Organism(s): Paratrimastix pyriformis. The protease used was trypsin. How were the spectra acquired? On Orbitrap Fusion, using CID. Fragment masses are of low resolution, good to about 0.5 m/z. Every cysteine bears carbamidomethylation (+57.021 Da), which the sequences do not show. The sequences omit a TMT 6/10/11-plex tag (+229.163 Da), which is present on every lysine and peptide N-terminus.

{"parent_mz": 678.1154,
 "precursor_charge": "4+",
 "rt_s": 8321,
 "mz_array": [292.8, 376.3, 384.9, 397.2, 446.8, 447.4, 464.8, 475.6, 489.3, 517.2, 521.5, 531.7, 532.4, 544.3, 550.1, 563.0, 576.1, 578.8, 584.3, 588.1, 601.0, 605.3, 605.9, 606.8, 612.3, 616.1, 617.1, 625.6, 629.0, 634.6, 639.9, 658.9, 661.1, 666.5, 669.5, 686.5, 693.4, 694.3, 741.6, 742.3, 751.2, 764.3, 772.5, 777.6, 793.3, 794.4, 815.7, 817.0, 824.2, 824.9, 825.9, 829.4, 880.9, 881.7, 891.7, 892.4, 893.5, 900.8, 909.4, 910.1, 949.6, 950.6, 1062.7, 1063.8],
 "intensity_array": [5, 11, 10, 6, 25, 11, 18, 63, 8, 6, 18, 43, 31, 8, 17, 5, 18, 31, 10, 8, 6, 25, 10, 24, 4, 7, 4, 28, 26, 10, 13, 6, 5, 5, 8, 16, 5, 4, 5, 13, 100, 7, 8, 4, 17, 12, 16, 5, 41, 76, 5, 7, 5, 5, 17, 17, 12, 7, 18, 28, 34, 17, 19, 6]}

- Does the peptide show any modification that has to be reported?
  No, nothing to report.

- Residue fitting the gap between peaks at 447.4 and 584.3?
  The gap amounts to 136.9; the matching residue is histidine (H) at residue mass 137.1.

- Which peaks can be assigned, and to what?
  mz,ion
376.3,y1
447.4,y2
584.3,y3
292.8,y3++
384.9,y5++
464.8,y6++
521.5,y7++
578.8,y8++
629.0,y9++
686.5,y10++
751.2,y11++
824.9,y12++
550.1,y12+++
880.9,y13++
909.4,y14++
606.8,y14+++
639.9,y15+++
517.2,b3
793.3,b5
892.4,b6
949.6,b7
1062.7,b8
891.7,b14++
661.1,b10-H2O++
489.3,a3
893.5,b6 isotope
950.6,b7 isotope

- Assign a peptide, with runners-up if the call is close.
  #1 SEAYLVGLFEDTNLCAIHAK | 0.99

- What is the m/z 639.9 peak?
  That's y15+++ at m/z 639.9, in other words the last 15 residues (VGLFEDTNLCAIHAK), charge 3+.

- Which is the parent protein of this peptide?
  Histone H3 (PAPYR_2629, A0ABQ8URU0), residues 128 to 147; the same sequence is also encoded elsewhere (other genes: 2).